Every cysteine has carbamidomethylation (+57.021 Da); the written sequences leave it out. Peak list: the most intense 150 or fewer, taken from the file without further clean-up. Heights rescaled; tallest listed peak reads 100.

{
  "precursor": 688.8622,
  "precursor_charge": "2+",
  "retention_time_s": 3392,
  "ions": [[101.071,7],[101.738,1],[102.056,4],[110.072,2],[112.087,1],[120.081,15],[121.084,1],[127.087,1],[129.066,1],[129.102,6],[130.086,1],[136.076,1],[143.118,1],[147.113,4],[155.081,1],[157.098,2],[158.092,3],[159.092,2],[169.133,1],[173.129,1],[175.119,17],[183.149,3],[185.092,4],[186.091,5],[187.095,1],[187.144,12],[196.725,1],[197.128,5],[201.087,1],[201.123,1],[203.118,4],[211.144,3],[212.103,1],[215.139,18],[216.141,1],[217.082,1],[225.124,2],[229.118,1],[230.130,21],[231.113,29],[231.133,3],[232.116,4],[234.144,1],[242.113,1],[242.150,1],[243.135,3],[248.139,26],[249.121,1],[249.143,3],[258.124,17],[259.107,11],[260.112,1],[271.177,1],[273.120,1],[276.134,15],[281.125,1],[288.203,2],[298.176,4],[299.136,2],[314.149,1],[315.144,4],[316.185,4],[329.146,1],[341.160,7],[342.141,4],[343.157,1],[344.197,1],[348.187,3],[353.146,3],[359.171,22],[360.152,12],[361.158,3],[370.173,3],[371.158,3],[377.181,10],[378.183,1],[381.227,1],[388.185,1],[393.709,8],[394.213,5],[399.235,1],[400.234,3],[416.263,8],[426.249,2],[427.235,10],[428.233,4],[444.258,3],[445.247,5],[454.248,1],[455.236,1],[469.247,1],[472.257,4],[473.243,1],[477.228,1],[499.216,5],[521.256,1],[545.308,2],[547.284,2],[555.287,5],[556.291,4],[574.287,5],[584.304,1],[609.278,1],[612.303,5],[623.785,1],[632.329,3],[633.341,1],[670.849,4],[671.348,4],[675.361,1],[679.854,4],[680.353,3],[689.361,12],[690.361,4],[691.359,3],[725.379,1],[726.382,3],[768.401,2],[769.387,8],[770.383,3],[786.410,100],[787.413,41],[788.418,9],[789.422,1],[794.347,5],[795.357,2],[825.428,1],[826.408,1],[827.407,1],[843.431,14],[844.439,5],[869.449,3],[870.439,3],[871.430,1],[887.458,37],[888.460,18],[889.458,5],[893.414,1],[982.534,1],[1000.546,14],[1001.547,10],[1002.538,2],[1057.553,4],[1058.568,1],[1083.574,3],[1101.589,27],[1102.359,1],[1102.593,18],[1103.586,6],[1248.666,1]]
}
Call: QFTITPGSEQIR (0.99)
PTMs: none
Cleavages seen: 9 of 11
Source protein: Aconitate hydratase, mitochondrial (ACO2, Q99798)
Residues: 413-424
Taxon: Homo sapiens
Measured neutral mass: 1375.710 Da
Peak annotations: a(1) 101.071, imm(E) 102.056, imm(R-NH3) 112.087, imm(F) 120.081, imm(F)+i 121.084, PG-CO internal 127.087, PG internal 155.081, y(1)-NH3 158.092, y(1) 175.119, TI-CO internal 187.144, TI-H2O internal 197.128, TI internal 215.139, TI internal+i 216.141, SE internal 217.082, FT-H2O internal 231.113, FT-H2O internal+i 232.116, PGS internal 242.113, QI internal 242.150, a(2) 248.139, FT internal 249.121, a(2)+i 249.143, b(2)-H2O 258.124, b(2)-NH3 259.107, b(2)-NH3+i 260.112, y(2)-NH3 271.177, b(2) 276.134, y(2) 288.203, TIT-H2O internal 298.176, TIT internal 316.185, b(3)-H2O 359.171, b(3)-NH3 360.152, b(3)-NH3+i 361.158, PGSE internal 371.158, b(3) 377.181, b(3)+i 378.183, y(7)(2+) 393.709, y(7)(2+)+i 394.213, y(3)-NH3 399.235, y(3) 416.263, b(4)-H2O 472.257, b(4)-NH3 473.243, PGSEQ internal 499.216, y(4) 545.308, b(5)-NH3 574.287, PGSEQI internal 612.303, prec-H2O(2+) 679.854, prec-H2O(2+)+i 680.353, y(7)-H2O 768.401, y(7)-NH3 769.387, y(7) 786.410, y(7)+i 787.413, y(7)+2i 788.418, y(7)+3i 789.422, y(8)-H2O 869.449, y(8)-NH3 870.439, y(8) 887.458, y(8)+i 888.460, y(8)+2i 889.458, y(9)-H2O 982.534, y(9) 1000.546, y(9)+i 1001.547, y(10)-H2O 1083.574, y(10) 1101.589, y(10)+i 1102.593, y(11) 1248.666

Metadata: Sample from Homo sapiens. Sample details: material: primary macrophages; treatment: influenza A virus infection (H3N2 Udorn); time: 6 h; extract: phosphopeptide enrichment (iron affinity); method: Q Exactive positive DDA top10 HCD, 110 min gradient. Fragmented by HCD.